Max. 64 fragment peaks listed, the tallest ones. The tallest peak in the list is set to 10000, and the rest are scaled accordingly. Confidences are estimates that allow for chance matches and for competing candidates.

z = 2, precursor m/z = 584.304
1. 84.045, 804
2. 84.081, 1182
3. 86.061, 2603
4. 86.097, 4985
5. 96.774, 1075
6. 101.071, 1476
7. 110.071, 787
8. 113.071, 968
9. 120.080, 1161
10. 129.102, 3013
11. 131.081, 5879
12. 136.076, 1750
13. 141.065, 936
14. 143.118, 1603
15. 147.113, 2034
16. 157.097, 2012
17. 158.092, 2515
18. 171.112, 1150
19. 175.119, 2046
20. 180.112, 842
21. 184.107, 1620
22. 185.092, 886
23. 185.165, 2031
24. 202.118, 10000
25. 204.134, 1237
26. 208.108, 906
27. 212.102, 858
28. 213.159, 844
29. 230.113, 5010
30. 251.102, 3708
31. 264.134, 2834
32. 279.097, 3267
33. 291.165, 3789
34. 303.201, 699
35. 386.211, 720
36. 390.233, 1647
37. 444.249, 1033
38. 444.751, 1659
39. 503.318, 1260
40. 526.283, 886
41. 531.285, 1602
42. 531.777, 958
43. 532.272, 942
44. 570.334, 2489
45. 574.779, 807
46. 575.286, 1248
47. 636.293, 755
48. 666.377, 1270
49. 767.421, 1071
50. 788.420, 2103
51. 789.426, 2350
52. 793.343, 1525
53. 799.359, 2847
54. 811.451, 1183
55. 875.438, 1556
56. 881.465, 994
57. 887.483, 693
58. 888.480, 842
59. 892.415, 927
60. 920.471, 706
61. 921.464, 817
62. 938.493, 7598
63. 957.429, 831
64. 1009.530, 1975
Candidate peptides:
* [Carbamidomethyl]-TAGNTYLVSGK | 55%
Measured neutral mass: 1166.593 Da
Fragment ions: 202.118 (a2), 938.493 (y9), 131.081 (a1), 230.113 (b2), 86.097 (Imm-L/I), 291.165 (y3), 129.102 (y1-H2O), 147.113 (y1), 185.165 (int(LV-CO)), 1009.530 (y10), 136.076 (Imm-Y), 390.233 (y4), 666.377 (y6), 503.318 (y5), 204.134 (y2), 84.081 (Imm-K-NH3), 767.421 (y7), 881.465 (y8), 212.102 (b2-H2O), 213.159 (int(LV)), 921.464 (y9-NH3)

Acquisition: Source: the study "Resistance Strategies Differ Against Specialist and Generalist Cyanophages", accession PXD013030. Sample conditions: organism: Synechococcus; treatment: cyanophage infection. The digesting enzyme was trypsin. Mass spectrometer Q Exactive, fragmentation HCD.